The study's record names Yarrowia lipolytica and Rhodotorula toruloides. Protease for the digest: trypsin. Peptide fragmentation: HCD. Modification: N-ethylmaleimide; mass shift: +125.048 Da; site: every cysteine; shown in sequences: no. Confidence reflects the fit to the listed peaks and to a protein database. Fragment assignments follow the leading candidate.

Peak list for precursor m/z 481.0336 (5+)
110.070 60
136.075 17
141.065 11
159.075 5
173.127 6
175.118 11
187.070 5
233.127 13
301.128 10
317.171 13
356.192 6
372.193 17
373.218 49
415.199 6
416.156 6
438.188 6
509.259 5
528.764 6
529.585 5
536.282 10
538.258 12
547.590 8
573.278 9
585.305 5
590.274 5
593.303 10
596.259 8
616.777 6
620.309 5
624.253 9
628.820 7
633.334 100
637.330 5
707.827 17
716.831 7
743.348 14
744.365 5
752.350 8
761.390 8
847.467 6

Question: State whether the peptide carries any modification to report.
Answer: No reportable modification.

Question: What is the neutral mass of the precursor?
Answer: 2400.132 Da, which is the difference m/z − 1.00728 multiplied by 5.

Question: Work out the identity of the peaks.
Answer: 175.118 y1 | 373.218 y3 | 536.282 y4 | 633.334 y5 | 317.171 y5^2 | 761.390 y6 | 528.764 y9^2 | 585.305 y10^2 | 628.820 y11^2 | 593.303 y16^3 | 187.070 b2 | 624.253 b5 | 616.777 b11^2 | 716.831 b13^2 | 752.350 b14^2 | 547.590 b15^3 | 590.274 b16^3 | 356.192 y3-NH3 | 744.365 y6-NH3 | 372.193 y6-H2O^2 | 620.309 y11-NH3^2 | 707.827 b13-H2O^2 | 743.348 b14-H2O^2 | 159.075 a2 | 596.259 a5 | 301.128 int YH | 416.156 int DYH | 438.188 int YHH | 110.070 immonium H | 136.075 immonium Y

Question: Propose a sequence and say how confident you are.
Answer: ADYHHPSLSHSLSAHQPYPTR
How sure: high, 99%

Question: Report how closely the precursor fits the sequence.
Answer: Expected m/z 481.0345; deviation -1.8 ppm.

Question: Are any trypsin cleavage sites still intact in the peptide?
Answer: No.

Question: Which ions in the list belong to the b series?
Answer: b2, b5, b11, b13, b14, b15 and b16.

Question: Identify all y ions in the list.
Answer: y1, y3, y4, y5, y6, y9, y10, y11 and y16.